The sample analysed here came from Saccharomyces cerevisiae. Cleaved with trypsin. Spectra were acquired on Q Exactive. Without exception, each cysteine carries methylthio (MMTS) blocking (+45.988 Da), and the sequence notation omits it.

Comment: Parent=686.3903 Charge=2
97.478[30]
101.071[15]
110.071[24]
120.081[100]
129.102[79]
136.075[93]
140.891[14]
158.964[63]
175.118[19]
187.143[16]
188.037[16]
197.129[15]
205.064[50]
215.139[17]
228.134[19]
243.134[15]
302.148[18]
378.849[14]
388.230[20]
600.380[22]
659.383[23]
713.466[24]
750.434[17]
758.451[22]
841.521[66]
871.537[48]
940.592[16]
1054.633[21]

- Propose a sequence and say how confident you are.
  GM[+15.9949]LNVQLLVVNR
Est. probability: 0.99

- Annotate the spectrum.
  175.12 y1+; 388.23 y3+; 600.38 y5+; 713.47 y6+; 841.52 y7+; 940.59 y8+; 1054.63 y9+; 205.06 b2+; 101.07 Q immonium

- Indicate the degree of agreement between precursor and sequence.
  Calculated m/z: 686.3925; error: -3.2 ppm.

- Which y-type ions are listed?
  y1, y3, y5, y6, y7, y8 and y9.

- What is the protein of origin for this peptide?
  L-2-aminoadipate reductase (LYS2, P07702), residues 596 to 607.